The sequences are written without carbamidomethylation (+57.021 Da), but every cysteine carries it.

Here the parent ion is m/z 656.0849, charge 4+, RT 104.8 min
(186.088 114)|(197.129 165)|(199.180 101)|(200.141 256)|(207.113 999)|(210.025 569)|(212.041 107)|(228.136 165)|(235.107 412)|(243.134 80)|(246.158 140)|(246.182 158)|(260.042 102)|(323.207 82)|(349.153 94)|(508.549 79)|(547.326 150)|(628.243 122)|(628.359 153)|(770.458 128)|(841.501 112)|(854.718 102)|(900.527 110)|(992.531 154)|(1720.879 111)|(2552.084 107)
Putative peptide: YANLELTTRGEFPHGMKEPGFVK
Confidence: 0.90
Could also be: none in contention
Mods: none
Calculated monoisotopic mass: 2620.3108 Da
Backbone bonds with an ion: 6 of 22
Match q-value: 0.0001
Source protein: Uncharacterized protein (LtaPh_3032700, A0A640KMK1)
Residues: 12-34
Species: Leishmania tarentolae
Residues the ladder does not order: Y1-A2, L4-H14, G15-E18, P19-G20, V22-K23
Explained peaks: y2+ = 246.182; y3++ = 197.129; y5+ = 547.326; y9+ = 992.531; b2+ = 235.107; b3+ = 349.153; a2+ = 207.113; AN internal = 186.088; NL-CO internal = 200.141; NL internal = 228.136; LE internal = 243.134

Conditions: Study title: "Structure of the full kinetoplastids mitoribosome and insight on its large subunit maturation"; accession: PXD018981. The study covers Leishmania tarentolae and Trypanosoma cruzi cruzi. Proteins precipitated in cold ammonium acetate/methanol, digested with trypsin, analysed by nanoLC-MS/MS on a Q Exactive Plus with EASY-nanoLC 1000, label-free. The digesting enzyme was trypsin. Precursors were fragmented using HCD.